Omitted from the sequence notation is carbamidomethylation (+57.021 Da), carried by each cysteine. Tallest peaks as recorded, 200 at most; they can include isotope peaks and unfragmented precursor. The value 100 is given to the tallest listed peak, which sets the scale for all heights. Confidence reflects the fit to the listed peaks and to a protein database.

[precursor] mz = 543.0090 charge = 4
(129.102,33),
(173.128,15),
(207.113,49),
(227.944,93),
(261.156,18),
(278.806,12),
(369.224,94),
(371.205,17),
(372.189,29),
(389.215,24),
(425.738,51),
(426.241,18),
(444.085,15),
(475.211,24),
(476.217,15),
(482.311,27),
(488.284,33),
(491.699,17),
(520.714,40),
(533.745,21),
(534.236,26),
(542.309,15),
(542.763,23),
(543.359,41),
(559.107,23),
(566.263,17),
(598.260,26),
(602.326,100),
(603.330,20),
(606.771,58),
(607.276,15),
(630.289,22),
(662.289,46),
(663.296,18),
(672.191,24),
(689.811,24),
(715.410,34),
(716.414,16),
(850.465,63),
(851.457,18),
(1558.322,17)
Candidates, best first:
1. GRM(ox)SM(ox)KEVDEQMLNVQNK (0.90)
Precursor error: +2.1 ppm
Intensity explained: 31%
Bond coverage: 7 of 17
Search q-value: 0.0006
Precursor neutral mass: 2168.007 Da
Stretches of unproven order: G1-E10, N17-K18
Fragment ions: 129.10 is y1-H2O, 261.16 is y2, 371.21 is y3-H2O, 372.19 is y3-NH3, 389.22 is y3, 488.28 is y4, 598.26 is b10²⁺, 602.33 is y5, 603.33 is y5 isotope, 662.29 is b11²⁺, 715.41 is y6, 716.41 is y6 isotope

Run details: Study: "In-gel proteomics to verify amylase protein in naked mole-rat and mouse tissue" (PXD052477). Organisms in this study: Mus musculus and Heterocephalus glaber. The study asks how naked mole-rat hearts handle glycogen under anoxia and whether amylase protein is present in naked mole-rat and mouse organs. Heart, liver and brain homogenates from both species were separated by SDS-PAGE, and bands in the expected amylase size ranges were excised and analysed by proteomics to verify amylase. Experimental condition: extract: in-gel tryptic digest. Enzymatic digestion was performed using trypsin. Mass spectrometer Orbitrap Exploris 480, fragmentation HCD.